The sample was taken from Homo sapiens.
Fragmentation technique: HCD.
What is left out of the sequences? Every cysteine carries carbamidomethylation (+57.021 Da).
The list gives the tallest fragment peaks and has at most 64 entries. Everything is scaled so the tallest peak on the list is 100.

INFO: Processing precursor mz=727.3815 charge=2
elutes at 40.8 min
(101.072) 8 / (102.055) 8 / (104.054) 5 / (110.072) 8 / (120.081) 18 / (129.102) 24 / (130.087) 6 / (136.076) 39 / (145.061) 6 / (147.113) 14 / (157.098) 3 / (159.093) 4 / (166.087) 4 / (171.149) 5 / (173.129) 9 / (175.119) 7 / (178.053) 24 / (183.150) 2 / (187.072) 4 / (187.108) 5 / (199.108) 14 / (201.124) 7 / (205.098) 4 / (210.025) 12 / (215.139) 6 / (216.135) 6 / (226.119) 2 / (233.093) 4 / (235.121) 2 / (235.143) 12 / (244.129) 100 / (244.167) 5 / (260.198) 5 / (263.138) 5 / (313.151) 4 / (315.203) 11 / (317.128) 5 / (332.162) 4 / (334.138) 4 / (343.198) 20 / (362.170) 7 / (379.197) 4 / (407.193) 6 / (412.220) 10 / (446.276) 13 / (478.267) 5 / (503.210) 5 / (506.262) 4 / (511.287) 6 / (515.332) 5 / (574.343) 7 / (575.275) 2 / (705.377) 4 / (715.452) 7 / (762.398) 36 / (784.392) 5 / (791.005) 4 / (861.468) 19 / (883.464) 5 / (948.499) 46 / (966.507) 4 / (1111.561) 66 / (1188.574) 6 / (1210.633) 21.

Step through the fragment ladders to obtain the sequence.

The uncharged mass of the precursor at m/z 727.3815 (2+) is 1452.748 Da.

Reading from the C-terminal end, the y series starts at water plus a proton (19.018):
y1 147.113: +128.095 = K
y2 260.198: +113.085 = L/I
y3 446.276: +186.078 = W
y5 705.377: +259.101 = a gap (could be C(+57.02) + V, or M + Q, in either order)
y6 762.398: +57.021 = G
y7 861.468: +99.070 = V
y8 948.499: +87.031 = S
y9 1111.561: +163.062 = Y
y10 1210.633: +99.072 = V
MH+ exceeds the last y ion by 243.12, corresponding to a gap (could be D + K, or R + S, in either order)

From the N-terminus, the b series, with one proton (1.007) as its origin:
b2 145.061: +144.054 = a gap (could be G + S, in either order)
b3 244.129: +99.068 = V
b4 343.198: +99.069 = V
b5 506.262: +163.064 = Y

So far the sequence reads <144.054>VVYSVG<259.101>WLK, with masses in place of the unread parts. Read L as L or I.

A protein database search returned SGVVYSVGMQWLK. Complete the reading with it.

The gap of 144.054 is SG, calculated 144.053.
The gap of 259.101 is MQ, calculated 259.099.
The whole peptide comes to 1452.744 Da, against 1452.748 measured.

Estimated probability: 0.99
Marked peaks:
mz,ion
101.072,Q immonium
104.054,M immonium
129.102,y1-H2O
130.087,y1-NH3
136.076,Y immonium
145.061,b2
147.113,y1
157.098,internal GV
159.093,W immonium
187.108,internal SV
216.135,a3
226.119,b3-H2O
235.143,internal VY-CO
244.129,b3
260.198,y2
263.138,internal VY
315.203,a4
317.128,internal GMQ
343.198,b4
407.193,internal YSVG
446.276,y3
478.267,a5
503.210,internal GMQW
506.262,b5
705.377,y5
762.398,y6
861.468,y7
948.499,y8
1111.561,y9
1210.633,y10